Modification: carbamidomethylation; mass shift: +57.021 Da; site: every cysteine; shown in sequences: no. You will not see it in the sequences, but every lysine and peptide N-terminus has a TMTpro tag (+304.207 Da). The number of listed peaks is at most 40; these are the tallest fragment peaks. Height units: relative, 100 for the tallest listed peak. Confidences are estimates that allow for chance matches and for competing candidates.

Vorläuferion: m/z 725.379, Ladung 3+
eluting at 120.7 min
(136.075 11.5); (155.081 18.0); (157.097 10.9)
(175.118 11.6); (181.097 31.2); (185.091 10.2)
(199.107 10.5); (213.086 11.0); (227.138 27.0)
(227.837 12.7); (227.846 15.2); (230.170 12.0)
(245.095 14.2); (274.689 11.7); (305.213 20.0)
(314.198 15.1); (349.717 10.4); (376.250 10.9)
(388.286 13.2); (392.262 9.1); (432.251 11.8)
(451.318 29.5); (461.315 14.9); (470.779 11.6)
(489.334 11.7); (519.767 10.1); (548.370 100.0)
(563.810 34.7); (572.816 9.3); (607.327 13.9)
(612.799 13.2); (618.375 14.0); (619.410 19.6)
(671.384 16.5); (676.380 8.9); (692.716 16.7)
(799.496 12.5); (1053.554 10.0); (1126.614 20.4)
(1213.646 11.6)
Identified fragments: 548.370 -> y_2+ | 563.810 -> b_8-H3PO4++ | 451.318 -> y_1+ | 1126.614 -> b_8-H3PO4+ | 305.213 -> intact tag | 619.410 -> y_3+ | 692.716 -> p-H3PO4+++ | 314.198 -> b_3-H3PO4++ | 461.315 -> b_1+ | 245.095 -> internal PM[Oxidation] | 607.327 -> b_9-H3PO4++ | 612.799 -> b_8++ | 799.496 -> y_5-CH4SO+ | 432.251 -> y_5++ | 274.689 -> y_2++ | 1213.646 -> b_9-H3PO4+ | 470.779 -> b_6-H3PO4++ | 157.097 -> internal SP-CO | 349.717 -> b_4-H3PO4++ | 185.091 -> internal SP | 519.767 -> b_6++
Possible peptides: {"RPS[Phospho]ALEADSPM[Oxidation]APK": "99%"}
Calculated monoisotopic mass: 2173.1100 Da | Backbone bonds with an ion: 7 of 13 | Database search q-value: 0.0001 | Neutral mass: 2173.115 Da | Order taken from the database: P2-E6, A7-D8, P10-M11

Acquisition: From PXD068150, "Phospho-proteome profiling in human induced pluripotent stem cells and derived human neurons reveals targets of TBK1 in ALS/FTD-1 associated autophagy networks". The sample originates from Homo sapiens. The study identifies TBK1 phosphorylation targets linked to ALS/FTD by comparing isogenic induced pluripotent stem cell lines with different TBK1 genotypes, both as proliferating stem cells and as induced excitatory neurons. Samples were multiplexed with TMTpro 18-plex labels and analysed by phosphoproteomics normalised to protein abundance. The sample: method: TMTpro 18-plex, Orbitrap HCD MS2. The protease used was trypsin. Fragment ions were generated by HCD.